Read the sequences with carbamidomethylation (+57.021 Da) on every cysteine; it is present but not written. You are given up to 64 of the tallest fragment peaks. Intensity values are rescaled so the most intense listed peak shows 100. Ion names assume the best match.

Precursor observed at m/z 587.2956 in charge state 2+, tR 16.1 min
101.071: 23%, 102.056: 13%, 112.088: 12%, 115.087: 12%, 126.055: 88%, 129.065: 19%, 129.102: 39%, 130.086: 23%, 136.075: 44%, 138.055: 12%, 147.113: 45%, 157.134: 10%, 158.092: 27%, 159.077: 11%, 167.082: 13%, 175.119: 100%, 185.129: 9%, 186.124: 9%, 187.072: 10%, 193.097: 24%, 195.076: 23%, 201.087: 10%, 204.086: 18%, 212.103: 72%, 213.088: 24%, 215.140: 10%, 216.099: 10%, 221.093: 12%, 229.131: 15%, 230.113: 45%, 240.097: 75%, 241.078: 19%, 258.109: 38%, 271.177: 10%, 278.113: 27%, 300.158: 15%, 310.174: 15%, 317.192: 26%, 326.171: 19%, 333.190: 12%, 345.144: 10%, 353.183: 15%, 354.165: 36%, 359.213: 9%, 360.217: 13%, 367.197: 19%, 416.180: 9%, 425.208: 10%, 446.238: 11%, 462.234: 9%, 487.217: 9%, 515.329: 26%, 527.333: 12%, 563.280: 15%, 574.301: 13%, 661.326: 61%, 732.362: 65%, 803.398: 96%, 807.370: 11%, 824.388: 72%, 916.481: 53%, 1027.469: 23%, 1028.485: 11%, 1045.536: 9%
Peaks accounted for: 175.119 [y1], 317.192 [y3], 446.238 [y4], 574.301 [y5], 661.326 [y6], 732.362 [y7], 803.398 [y8], 916.481 [y9], 1045.536 [y10], 258.109 [b2], 158.092 [y1-NH3], 229.131 [y2-NH3], 240.097 [b2-H2O], 241.078 [b2-NH3], 353.183 [b3-H2O], 354.165 [b3-NH3], 425.208 [b4-NH3], 101.071 [a1], 230.113 [a2], 157.134 [internal IA-CO], 159.077 [internal AS], 185.129 [internal IA], 201.087 [internal EA], 216.099 [internal SQ], 416.180 [internal ASQE], 102.056 [imm E], 112.088 [imm R-NH3]
Hits: {"QEIAASQEAAR": 0.99}
Formula: C47H80N16O19
Calculated mass: 1172.5786 Da
Precursor mass error: -1.6 ppm
Protein match: Mitochondrial import inner membrane translocase subunit Tim16 (blp, Q9VF08)
Measured neutral mass: 1172.577 Da
Order not fixed by the main ion series: none

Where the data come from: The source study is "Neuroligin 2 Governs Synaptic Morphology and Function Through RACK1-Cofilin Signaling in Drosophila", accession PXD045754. Organism(s): Drosophila melanogaster. The sample: extract: affinity pull-down. The protein sample was treated with trypsin for digestion. Recorded with HCD fragmentation (instrument: Q Exactive).